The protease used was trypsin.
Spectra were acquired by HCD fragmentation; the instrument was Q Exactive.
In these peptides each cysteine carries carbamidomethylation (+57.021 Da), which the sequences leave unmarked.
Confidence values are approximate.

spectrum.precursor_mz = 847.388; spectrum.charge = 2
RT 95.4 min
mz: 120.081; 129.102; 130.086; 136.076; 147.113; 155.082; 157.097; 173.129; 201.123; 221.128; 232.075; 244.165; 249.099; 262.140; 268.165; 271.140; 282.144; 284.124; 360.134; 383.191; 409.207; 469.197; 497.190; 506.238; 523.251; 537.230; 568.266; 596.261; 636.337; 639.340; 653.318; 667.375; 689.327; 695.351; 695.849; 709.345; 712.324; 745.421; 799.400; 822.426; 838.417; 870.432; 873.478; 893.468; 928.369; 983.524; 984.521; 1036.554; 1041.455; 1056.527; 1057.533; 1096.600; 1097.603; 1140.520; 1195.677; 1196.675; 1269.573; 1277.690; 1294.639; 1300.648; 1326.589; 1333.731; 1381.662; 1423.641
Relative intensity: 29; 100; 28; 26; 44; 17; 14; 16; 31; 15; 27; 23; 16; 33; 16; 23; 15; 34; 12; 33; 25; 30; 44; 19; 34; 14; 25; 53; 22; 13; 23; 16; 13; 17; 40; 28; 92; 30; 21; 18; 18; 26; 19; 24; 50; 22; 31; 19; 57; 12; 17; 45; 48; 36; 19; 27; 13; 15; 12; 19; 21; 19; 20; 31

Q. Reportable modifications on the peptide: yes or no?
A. None.

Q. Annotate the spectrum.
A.
F immonium 120.081
a2 129.102
y1-17 130.086
y1 147.113
b2 157.097
b3 271.140
internal PGE 284.124
internal PGEV 383.191
y4 506.238
b6-17 537.230
b7 653.318
y12(2+) 712.324
y7 928.369
b10 1041.455
y9 1140.520
y10 1269.573
y11 1326.589
y12 1423.641

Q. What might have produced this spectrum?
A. VGNPGEVICDFTEEK [confident, 99%]

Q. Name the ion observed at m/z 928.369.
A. That's y7 at m/z 928.369, in other words the last 7 residues (CDFTEEK), charge 1+.

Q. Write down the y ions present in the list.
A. y1, y4, y7, y9, y10, y11 and y12.